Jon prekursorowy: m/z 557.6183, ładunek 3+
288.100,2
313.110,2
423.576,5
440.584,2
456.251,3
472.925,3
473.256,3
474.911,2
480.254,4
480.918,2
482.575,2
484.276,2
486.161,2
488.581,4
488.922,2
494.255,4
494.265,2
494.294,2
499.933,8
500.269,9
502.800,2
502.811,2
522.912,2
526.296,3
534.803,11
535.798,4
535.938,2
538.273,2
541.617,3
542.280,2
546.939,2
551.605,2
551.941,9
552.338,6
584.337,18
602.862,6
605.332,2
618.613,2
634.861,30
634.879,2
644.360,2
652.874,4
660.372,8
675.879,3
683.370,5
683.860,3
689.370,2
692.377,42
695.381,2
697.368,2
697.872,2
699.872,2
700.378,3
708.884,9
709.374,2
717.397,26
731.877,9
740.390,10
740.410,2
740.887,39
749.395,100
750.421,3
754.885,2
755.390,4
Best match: (+42.01)-MNDTVTIRTRKFM(+15.99) [tentative, 50%] / (+42.01)-MNDTVTLRTRKFM(+15.99) [tentative, 50%]
The sequence fits with Ile and with Leu.
Precursor neutral mass: 1669.833 Da
Fragment ions under the best match:
484.276 → y7²⁺
534.803 → y8²⁺
584.337 → y9²⁺
634.861 → y10²⁺
423.576 → y10³⁺
692.377 → y11²⁺
749.395 → y12²⁺
499.933 → y12³⁺
288.100 → b2
502.800 → y8-CH4SO²⁺
552.338 → y9-CH4SO²⁺
602.862 → y10-CH4SO²⁺
660.372 → y11-CH4SO²⁺
683.370 → y11-H2O²⁺
683.860 → y11-NH3²⁺
717.397 → y12-CH4SO²⁺
740.390 → y12-H2O²⁺
740.887 → y12-NH3²⁺
486.161 → b4-H2O
551.941 → precursor-NH3³⁺
500.269 → y12³⁺ 13C

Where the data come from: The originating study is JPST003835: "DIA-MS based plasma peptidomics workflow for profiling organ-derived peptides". Organism: Mus musculus. Recorded for this sample: material: pancreas; extract: endogenous peptide extract. Protease digestion: not performed. The mass spectrometer was timsTOF HT.